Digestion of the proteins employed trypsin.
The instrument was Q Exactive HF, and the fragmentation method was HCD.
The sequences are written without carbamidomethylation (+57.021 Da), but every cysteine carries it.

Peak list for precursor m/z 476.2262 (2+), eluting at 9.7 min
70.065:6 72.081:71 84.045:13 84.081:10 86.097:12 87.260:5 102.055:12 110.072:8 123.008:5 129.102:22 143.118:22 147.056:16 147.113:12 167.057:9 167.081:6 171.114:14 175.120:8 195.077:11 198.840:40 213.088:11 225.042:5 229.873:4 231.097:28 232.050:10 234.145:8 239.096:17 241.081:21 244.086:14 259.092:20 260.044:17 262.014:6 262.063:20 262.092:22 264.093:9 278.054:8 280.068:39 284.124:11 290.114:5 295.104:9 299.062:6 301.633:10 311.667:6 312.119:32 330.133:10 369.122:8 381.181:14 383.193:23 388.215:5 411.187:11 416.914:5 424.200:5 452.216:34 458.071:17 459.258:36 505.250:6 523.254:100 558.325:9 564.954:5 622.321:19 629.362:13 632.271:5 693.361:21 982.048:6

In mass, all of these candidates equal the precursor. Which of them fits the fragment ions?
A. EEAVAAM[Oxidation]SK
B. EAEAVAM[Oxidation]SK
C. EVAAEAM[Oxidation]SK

(A)

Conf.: 99%
What each peak is:
- 72.081: imm(V)
- 84.045: imm(E-H2O)
- 84.081: imm(K-NH3)
- 102.055: a(1)
- 129.102: y(1)-H2O
- 143.118: AV-CO internal
- 147.113: y(1)
- 171.114: AV internal
- 231.097: a(2)
- 234.145: y(2)
- 241.081: b(2)-H2O
- 259.092: b(2)
- 311.667: y(6)++
- 312.119: b(3)-H2O
- 330.133: b(3)
- 381.181: y(3)
- 411.187: b(4)-H2O
- 452.216: y(4)
- 459.258: y(5)-CH4SO
- 505.250: y(5)-H2O
- 523.254: y(5)
- 558.325: y(6)-CH4SO
- 622.321: y(6)
- 629.362: y(7)-CH4SO
- 693.361: y(7)